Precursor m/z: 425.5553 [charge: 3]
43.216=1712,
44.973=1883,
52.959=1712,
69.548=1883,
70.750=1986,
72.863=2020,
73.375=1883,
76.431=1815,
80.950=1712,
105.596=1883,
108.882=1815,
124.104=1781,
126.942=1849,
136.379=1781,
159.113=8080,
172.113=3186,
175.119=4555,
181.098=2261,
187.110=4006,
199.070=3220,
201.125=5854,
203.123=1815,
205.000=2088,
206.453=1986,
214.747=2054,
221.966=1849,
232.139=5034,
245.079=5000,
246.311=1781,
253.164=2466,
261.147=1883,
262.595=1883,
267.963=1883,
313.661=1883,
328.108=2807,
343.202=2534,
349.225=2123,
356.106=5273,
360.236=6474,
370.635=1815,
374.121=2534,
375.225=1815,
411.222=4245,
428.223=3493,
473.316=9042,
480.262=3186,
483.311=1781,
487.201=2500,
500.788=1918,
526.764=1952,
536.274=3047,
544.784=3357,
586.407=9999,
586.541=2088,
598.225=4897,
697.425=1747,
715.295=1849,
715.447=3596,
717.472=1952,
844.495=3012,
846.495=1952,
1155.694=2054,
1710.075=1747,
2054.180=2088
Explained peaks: y5 at 586.407; y4 at 473.316; a2 at 159.113; y3 at 360.236; y2 at 232.139; y1 at 175.119; b2 at 187.110; y6 at 715.447; y9^2 at 544.784; y8^2 at 480.262; y9-17^2 at 536.274; y7 at 844.495; int. EDE at 374.121; int. DEEL at 487.201; y6-18^2 at 349.225; y6-18 at 697.425
Leading candidate: SVEDEELLKGR
Assignment confidence: very strong, 99%
Monoisotopic mass: 1273.6514 Da; Error: -5.7 ppm; Explained intensity: 39%; Cleavages seen: 9 of 10; Taxon: Chlamydomonas reinhardtii; Measured neutral mass: 1273.644 Da

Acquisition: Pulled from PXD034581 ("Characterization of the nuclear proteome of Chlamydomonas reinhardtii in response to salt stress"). The specimen is from Chlamydomonas reinhardtii. Nuclei isolated and nuclear proteins extracted (CelLytic PN kit); DTT reduction, iodoacetamide alkylation, trypsin digestion, C18 STAGE-tip desalting; nanoLC (Acquity, BEH130 C18, 85 min gradient) with CaptiveSpray on a Q-TOF maXis 3G, LC-MS/MS. Sample conditions: strain: CC-503 cw92 mt+; material: cells; extract: nuclear proteins; medium: TAP medium; time: 24 h. Enzyme used for proteolysis: trypsin. The measurements were made on maXis.